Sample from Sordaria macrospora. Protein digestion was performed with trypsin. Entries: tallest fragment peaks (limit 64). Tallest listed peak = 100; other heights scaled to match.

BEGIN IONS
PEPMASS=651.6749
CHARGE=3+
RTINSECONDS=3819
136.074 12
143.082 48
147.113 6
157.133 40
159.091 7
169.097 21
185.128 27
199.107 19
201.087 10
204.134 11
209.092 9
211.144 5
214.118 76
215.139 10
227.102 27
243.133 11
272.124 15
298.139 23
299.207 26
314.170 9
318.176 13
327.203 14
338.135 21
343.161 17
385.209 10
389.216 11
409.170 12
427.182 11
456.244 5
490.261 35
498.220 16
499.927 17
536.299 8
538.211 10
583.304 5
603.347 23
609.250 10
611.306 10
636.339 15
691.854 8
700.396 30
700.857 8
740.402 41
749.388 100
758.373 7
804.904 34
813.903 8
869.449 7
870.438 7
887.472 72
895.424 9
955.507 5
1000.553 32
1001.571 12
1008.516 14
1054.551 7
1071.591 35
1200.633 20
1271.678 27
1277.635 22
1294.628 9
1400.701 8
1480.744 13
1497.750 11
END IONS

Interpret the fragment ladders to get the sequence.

From precursor m/z 651.6749 and charge 3+, the neutral mass comes to 1952.003 Da.

For the y series, read from the C-terminus and start from water plus a proton (19.018):
y1 147.113: +128.095 = K
y2 204.134: +57.021 = G
y3 318.176: +114.042 = N
y4 389.216: +71.040 = A
y5 490.261: +101.045 = T
y6 603.347: +113.086 = L/I
y7 740.402: +137.055 = H
y8 887.472: +147.070 = F
y9 1000.553: +113.081 = L/I
y10 1071.591: +71.038 = A
y11 1200.633: +129.042 = E
y12 1271.678: +71.045 = A
y13 1400.701: +129.023 = E
y14 1497.750: +97.049 = P
From the final y ion to the whole peptide (MH+): 455.26 = an unresolved gap

From a start of one proton (1.007), the b ions read from the N-terminal end:
b2 143.082: +142.075 = tentatively A + A
b3 214.118: +71.036 = A
b4 327.203: +113.085 = L/I
b5 456.244: +129.041 = E

These steps get as far as [142.075]ALEPEAEALFHLTANGK, leaving the gaps open. L stands for leucine or isoleucine, which have the same mass.

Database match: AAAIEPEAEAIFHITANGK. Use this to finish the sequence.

AA weighs 142.074, for the gap of 142.075.
Calculated mass 1952.000 Da; observed 1952.003 Da.

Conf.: firm, 99%
Peaks accounted for: 143.082 (b2) | 147.113 (y1) | 157.133 (internal AI-CO) | 185.128 (internal AI) | 199.107 (internal EP-CO) | 201.087 (internal EA) | 204.134 (y2) | 209.092 (internal EP-H2O) | 214.118 (b3) | 215.139 (internal IT) | 227.102 (internal EP) | 243.133 (internal IE) | 272.124 (internal AEA) | 298.139 (internal PEA) | 299.207 (a4) | 314.170 (internal AIE) | 318.176 (y3) | 327.203 (b4) | 385.209 (internal AAIE) | 389.216 (y4) | 427.182 (internal EPEA) | 456.244 (b5) | 490.261 (y5) | 498.220 (internal PEAEA) | 536.299 (y10²⁺) | 603.347 (y6) | 611.306 (internal PEAEAI) | 636.339 (y12²⁺) | 691.854 (y13-H2O²⁺) | 700.857 (y13²⁺) | 740.402 (y7) | 749.388 (y14²⁺) | 804.904 (y15-H2O²⁺) | 813.903 (y15²⁺) | 887.472 (y8) | 1000.553 (y9) | 1071.591 (y10) | 1200.633 (y11) | 1271.678 (y12) | 1400.701 (y13) | 1480.744 (y14-NH3) | 1497.750 (y14)